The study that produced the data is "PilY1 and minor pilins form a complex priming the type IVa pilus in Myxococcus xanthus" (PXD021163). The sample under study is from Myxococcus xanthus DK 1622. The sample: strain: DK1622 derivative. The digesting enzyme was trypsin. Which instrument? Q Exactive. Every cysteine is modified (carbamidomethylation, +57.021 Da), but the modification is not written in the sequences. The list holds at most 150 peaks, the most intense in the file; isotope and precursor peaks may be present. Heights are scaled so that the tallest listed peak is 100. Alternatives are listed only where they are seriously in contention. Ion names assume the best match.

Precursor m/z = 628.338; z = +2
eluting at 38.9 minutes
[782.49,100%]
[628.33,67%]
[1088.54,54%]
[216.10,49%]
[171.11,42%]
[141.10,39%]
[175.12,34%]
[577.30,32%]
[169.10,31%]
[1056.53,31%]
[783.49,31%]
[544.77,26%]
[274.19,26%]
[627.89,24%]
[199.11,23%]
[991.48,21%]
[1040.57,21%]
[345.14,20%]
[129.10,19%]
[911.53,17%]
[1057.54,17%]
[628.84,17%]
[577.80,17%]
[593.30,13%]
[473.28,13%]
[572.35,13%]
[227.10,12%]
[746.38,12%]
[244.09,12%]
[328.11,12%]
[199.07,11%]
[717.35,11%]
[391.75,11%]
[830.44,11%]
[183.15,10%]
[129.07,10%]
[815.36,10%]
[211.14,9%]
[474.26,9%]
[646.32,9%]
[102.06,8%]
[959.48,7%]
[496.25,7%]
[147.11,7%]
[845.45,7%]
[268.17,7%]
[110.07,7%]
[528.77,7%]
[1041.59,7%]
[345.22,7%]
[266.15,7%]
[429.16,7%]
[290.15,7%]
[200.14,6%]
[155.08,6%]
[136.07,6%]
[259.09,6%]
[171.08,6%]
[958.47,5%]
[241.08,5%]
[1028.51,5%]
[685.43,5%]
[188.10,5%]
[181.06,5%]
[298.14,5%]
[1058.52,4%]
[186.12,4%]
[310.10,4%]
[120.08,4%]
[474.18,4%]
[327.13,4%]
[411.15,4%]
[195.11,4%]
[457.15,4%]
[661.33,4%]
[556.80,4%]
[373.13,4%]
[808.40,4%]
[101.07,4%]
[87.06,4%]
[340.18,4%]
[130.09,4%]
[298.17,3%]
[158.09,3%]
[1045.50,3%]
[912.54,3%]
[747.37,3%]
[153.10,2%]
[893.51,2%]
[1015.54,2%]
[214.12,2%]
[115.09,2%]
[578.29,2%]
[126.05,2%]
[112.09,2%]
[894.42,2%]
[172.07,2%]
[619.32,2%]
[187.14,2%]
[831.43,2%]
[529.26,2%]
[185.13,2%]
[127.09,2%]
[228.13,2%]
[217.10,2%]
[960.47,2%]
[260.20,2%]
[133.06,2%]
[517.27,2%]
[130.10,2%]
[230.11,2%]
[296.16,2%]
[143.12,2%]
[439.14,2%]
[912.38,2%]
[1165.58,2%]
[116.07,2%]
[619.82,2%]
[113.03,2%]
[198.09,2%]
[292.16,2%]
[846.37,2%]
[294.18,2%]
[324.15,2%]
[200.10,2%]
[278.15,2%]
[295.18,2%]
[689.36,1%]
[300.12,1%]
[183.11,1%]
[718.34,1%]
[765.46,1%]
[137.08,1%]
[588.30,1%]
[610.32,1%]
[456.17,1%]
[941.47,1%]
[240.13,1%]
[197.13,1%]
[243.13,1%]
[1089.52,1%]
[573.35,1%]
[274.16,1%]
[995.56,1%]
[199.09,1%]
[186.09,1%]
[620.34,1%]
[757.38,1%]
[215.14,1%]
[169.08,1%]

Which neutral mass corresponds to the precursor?
1254.661 Da, where the mass equals 2 times (m/z − 1.00728).

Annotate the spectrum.
87.06 N immonium
101.07 Q immonium
102.06 E immonium
112.09 R-NH3 immonium
158.09 y(1)-NH3
175.12 y(1)
188.10 a(2)
198.09 b(2)-H2O
199.07 b(2)-NH3
216.10 b(2)
217.10 b(2)+i
274.19 y(2)
327.13 b(3)-H2O
328.11 b(3)-NH3
340.18 EPL internal
345.14 b(3)
345.22 y(3)
391.75 y(7)^2
456.17 b(4)-H2O
457.15 b(4)-NH3
473.28 y(4)
474.18 b(4)
572.35 y(5)
619.32 precursor-H2O^2
619.82 precursor-H2O^2+i
628.33 precursor^2
685.43 y(6)
765.46 y(7)-NH3
782.49 y(7)
783.49 y(7)+i
893.51 y(8)-H2O
894.42 b(8)-NH3
911.53 y(8)
912.54 y(8)+i
1040.57 y(9)
1041.59 y(9)+i

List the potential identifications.
TNEEPLVQAVR
Conf.: very high, 99%
Likely interfering peptide: APPPFTEQDVR, 2+, precursor 628.81. Ions: b(2) 169.10, b(3) 266.15, y(4) 517.27, y(5) 646.32, y(8) 991.48, y(9) 1088.54